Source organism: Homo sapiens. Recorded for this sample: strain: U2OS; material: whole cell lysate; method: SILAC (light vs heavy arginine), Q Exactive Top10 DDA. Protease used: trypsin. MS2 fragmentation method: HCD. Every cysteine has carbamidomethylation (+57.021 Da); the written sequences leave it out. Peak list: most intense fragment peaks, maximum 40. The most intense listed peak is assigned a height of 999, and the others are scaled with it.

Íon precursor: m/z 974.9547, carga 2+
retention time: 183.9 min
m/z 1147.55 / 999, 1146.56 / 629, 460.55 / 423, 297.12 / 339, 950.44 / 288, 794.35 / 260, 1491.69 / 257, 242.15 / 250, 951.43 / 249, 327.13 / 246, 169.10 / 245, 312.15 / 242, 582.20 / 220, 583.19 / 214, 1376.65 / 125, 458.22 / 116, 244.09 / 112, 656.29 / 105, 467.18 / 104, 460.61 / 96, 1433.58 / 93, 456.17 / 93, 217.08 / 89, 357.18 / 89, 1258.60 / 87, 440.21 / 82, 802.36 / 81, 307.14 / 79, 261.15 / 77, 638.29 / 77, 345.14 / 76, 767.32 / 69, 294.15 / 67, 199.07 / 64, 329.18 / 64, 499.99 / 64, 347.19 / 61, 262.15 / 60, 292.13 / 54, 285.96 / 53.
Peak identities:
307.14 y_2
467.18 y_3
582.20 y_4
794.35 y_6
950.44 y_8
1146.56 y_10
638.29 y_11 2+
1376.65 y_12
1491.69 y_13
217.08 b_2
458.22 b_4
1258.60 y_11-NH3
199.07 b_2-H2O
312.15 b_3-H2O
440.21 b_4-H2O
656.29 b_6-H2O
242.15 int. LQ
244.09 int. QD
327.13 int. QDT-H2O
329.18 int. SLQ
345.14 int. QDT
357.18 int. LQD
Call: ESLQDTQ(+0.98)PVGVLVDCCK
Assignment confidence: very high, 99%
Modifications: deamidation on Q7
Calculated mass: 1947.8918 Da
Precursor mass error: +1.6 ppm
Matched intensity: 52%
Protein: RNA cytidine acetyltransferase (NAT10, Q9H0A0)
Position in protein: 240-256
Order not shown by the fragments: E1-S2, L3-Q4, P8-V9, G10-V11, L12-V13, C16-K17